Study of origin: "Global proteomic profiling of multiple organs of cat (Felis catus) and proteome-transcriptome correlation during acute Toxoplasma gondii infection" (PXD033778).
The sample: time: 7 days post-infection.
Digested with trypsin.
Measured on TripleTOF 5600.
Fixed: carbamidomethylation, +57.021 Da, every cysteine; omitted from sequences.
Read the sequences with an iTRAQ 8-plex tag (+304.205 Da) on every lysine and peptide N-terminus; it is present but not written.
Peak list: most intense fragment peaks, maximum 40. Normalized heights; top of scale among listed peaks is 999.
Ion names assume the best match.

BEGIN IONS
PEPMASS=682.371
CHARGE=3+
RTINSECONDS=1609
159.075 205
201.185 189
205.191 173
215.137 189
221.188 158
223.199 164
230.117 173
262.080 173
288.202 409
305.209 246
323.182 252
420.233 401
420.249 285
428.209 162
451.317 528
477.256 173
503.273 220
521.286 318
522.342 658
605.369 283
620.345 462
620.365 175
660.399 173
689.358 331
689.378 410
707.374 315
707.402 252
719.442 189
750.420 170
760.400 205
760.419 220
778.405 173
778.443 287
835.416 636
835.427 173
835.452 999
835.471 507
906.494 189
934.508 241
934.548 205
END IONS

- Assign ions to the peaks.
  451.32: y1 +K | 420.23: b1 +D | 521.29: b2 +T | 620.37: b3 +V | 707.37: b4 +S | 835.45: b6 +AG | 934.51: b7 +V | 503.27: b2-H2O | 689.38: b4-H2O | 760.42: b5-H2O

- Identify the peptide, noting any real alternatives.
  - DTVSAGVTGAVNM(ox)AK: 0.99

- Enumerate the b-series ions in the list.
  b1, b2, b3, b4, b6 and b7.

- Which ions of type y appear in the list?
  y1.

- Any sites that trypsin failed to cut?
  No missed sites.